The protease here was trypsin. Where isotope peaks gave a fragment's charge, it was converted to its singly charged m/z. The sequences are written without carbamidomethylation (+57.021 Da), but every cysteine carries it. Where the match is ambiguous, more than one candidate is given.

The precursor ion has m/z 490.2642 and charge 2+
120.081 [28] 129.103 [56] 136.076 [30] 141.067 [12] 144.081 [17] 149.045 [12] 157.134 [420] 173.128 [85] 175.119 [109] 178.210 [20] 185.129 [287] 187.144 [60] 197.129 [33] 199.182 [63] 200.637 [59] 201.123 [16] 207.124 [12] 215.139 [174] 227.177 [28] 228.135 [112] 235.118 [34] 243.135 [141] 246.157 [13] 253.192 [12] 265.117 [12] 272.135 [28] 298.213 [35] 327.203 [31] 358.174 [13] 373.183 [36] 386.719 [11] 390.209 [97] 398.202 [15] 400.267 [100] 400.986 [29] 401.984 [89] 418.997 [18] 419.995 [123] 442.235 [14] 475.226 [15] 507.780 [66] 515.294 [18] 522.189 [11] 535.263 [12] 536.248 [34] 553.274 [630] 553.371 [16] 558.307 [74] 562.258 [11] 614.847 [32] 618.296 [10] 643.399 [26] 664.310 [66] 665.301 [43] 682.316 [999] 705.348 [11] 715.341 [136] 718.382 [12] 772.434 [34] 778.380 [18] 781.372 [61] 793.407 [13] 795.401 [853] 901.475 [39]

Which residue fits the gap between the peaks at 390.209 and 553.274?
Observed 163.065, residue mass 163.063, matched to tyrosine (Y).

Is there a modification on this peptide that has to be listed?
No, nothing to report.

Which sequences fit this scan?
* ALIEYTNR, probability 99%

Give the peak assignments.
Imm-Y (136.076); a(2) (157.134); y(1) (175.119); b(2) (185.129); internal-LI-CO (199.182); internal-IE-CO (215.139); internal-LI (227.177); internal-IE (243.135); internal-YT (265.117); y(2)-NH3 (272.135); b(3) (298.213); y(3)-NH3 (373.183); y(3) (390.209); y(6)²⁺ (398.202); y(4)-H2O (535.263); y(4)-NH3 (536.248); y(4) (553.274); y(5)-H2O (664.310); y(5) (682.316); y(6)-NH3 (778.380); y(6) (795.401)

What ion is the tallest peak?
The ion observed at m/z 682.316 is y(5). It represents the last 5 residues (EYTNR), charge 1+.

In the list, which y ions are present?
y1, y3, y4, y5 and y6.